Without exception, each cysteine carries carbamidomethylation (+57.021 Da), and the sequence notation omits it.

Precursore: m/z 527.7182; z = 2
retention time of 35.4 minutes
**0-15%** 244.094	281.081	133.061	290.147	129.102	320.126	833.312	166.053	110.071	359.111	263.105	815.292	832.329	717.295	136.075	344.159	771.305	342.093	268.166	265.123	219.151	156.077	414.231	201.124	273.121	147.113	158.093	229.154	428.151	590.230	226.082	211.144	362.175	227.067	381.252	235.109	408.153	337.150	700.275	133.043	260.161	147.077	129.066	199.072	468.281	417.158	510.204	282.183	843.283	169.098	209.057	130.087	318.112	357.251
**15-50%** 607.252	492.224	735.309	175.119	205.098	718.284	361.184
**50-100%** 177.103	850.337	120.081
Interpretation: GFDQDMADR (0.99)
Formula: C42H63N13O17S | Explained intensity: 81% | Backbone bonds with an ion: 7 of 8 | From protein: thioredoxin-disulfide reductase (NADPH) (txnrd3, A0A8M1PCD1) | Residues whose order the peaks leave open: G1-F2
Peak annotations:
ion	m/z
a2+	177.103
y7+	850.337
immonium F	120.081
y5+	607.252
y4+	492.224
y6+	735.309
y1+	175.119
b2+	205.098
y6-NH3+	718.284
y3+	361.184
DQ internal	244.094
y2+	290.147
b3+	320.126
y7-NH3+	833.312
FD internal	263.105
y7-H2O+	832.329
y6-H2O+	717.295
y3-NH3+	344.159
y2-NH3+	273.121
y1-NH3+	158.093
y5-NH3+	590.230
FD-CO internal	235.109
y7-NH3++	417.158
DMA internal	318.112

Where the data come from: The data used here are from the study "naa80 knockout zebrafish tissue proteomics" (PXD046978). The analysed material came from Danio rerio. Enzyme: trypsin. Instrument and fragmentation method: Orbitrap Exploris 480, HCD.